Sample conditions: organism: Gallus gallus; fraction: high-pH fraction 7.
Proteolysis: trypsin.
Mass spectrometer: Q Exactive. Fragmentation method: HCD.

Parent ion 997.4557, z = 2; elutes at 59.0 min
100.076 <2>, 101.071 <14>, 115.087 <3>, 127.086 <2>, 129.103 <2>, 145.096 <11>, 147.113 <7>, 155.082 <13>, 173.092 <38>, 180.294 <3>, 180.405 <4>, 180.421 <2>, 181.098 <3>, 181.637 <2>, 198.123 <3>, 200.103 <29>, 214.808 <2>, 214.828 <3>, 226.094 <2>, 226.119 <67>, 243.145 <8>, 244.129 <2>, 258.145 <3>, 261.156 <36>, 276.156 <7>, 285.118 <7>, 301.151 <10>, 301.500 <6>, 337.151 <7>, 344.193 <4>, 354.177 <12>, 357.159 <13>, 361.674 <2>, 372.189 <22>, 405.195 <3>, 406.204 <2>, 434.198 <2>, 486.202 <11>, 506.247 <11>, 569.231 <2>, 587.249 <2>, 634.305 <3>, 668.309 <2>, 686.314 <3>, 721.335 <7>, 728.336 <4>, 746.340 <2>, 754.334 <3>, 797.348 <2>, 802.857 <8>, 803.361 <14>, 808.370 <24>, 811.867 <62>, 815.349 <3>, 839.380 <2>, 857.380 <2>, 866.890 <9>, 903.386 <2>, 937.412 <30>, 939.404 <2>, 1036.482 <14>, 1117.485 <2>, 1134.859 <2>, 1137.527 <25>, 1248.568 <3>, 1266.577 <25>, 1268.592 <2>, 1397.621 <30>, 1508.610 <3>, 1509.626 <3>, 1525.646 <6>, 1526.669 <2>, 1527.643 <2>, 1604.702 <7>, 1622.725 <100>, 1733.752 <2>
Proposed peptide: ATAQPQMETVESSQTEEK (99%)
Molecular formula: C80H132N22O35S | Explained intensity: 83% | Bond coverage: 15 of 17 | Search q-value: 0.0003 | Taxon: Gallus gallus | Observed mass: 1992.897 Da
Marked peaks:
101.071  imm(Q)
129.103  y1-H2O
145.096  a2
147.113  y1
155.082  b2-H2O
173.092  b2
200.103  AQ internal
226.119  b3-H2O
244.129  b3
258.145  y2-H2O
276.156  y2
301.151  TAQ internal
344.193  a4
354.177  b4-H2O
357.159  PQM internal
372.189  b4
405.195  y3
486.202  PQME internal
506.247  y4
587.249  PQMET internal
634.305  y5
686.314  PQMETV internal
721.335  y6
728.336  b7
754.334  y13-H2O++
802.857  y14-H2O++
803.361  y14-NH3++
808.370  y7
811.867  y14++
839.380  b8-H2O
857.380  b8
866.890  y15-H2O++
937.412  y8
1036.482  y9
1137.527  y10
1248.568  y11-H2O
1266.577  y11
1397.621  y12
1604.702  y14-H2O
1622.725  y14
1733.752  y15-NH3